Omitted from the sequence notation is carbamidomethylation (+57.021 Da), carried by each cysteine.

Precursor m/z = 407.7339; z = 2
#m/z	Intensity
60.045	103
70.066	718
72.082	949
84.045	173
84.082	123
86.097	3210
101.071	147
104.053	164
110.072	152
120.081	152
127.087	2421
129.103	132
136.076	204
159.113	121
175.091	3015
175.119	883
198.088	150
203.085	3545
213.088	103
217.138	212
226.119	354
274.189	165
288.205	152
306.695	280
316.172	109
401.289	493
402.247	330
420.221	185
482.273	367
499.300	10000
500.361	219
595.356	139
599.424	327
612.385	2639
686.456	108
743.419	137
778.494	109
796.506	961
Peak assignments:
y_1+: 175.119
y_2+: 274.189
y_3+: 402.247
y_4+: 499.300
y_5+: 612.385
y_5++: 306.695
y_6+: 743.419
b_2+: 203.085
b_3+: 316.172
y_4-NH3+: 482.273
y_5-NH3+: 595.356
a_2+: 175.091
PQ internal: 226.119
P immonium: 70.066
V immonium: 72.082
Q-NH3 immonium: 84.045
L/I immonium: 86.097
Q immonium: 101.071
M immonium: 104.053
Hits:
- AMLPQVR 99%
Modified residues: none
Elemental formula: C35H63N11O9S
Calculated mass: 813.4531 Da
Error: +0.2 ppm
Intensity explained: 81%
From protein: Glycerol kinase (glpK, A0A7H8UCQ5)
Protein's organism: Enterobacter cloacae
Precursor neutral mass: 813.453 Da

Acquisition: The sample material stems from Enterobacter cloacae. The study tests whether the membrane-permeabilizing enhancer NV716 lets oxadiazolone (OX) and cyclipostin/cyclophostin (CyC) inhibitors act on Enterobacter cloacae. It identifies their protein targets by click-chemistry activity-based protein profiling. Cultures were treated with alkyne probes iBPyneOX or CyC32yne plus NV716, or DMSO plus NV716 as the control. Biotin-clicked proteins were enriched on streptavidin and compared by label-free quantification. The sample: strain: ATCC 23355; material: cell lysate; extract: streptavidin enrichment of click-labelled proteins. The protease here was trypsin. Spectra from Q Exactive Plus. Processing: isotope clusters collapsed and converted to charge 1; other peaks left as measured.